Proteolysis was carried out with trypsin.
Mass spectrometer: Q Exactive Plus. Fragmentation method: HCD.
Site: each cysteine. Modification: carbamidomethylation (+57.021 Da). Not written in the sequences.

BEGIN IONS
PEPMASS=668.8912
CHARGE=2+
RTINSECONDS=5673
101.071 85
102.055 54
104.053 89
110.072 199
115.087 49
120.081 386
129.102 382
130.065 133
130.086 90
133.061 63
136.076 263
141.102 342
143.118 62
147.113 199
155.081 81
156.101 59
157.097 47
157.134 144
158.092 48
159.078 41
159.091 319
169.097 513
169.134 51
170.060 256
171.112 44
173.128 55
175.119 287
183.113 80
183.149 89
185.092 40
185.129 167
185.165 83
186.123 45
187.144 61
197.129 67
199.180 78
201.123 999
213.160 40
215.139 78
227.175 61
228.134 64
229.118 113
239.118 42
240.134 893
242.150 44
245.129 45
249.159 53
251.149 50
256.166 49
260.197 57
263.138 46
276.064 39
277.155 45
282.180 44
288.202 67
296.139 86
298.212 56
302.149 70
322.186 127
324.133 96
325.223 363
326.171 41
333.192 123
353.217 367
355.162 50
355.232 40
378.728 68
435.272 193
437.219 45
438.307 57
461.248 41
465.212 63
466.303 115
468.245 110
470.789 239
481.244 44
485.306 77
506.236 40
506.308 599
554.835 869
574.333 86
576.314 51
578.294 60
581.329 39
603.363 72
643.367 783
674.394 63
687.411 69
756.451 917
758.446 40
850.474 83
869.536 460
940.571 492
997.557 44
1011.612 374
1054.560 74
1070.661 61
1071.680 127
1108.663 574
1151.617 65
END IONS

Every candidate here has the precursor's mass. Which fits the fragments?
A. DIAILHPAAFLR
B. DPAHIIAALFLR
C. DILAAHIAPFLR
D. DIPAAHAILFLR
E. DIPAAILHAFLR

Option: E; peptide: DIPAAILHAFLR.

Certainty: near certain, 99%
Fragment matches: 175.12 y(1); 288.20 y(2); 435.27 y(3); 506.31 y(4); 643.37 y(5); 756.45 y(6); 378.73 y(6) 2+; 869.54 y(7); 940.57 y(8); 470.79 y(8) 2+; 1011.61 y(9); 1108.66 y(10); 554.84 y(10) 2+; 229.12 b(2); 326.17 b(3); 468.25 b(5); 581.33 b(6); 158.09 y(1)-NH3; 201.12 a(2); 141.10 internal-PA-CO; 157.13 internal-AI-CO; 169.10 internal-PA; 185.13 internal-AI; 199.18 internal-IL-CO; 227.18 internal-IL; 240.13 internal-PAA; 251.15 internal-LH; 256.17 internal-AAI; 282.18 internal-IPA; 298.21 internal-AIL; 322.19 internal-LHA; 353.22 internal-IPAA; 466.30 internal-PAAIL; 603.36 internal-PAAILH; 110.07 Imm-H; 120.08 Imm-F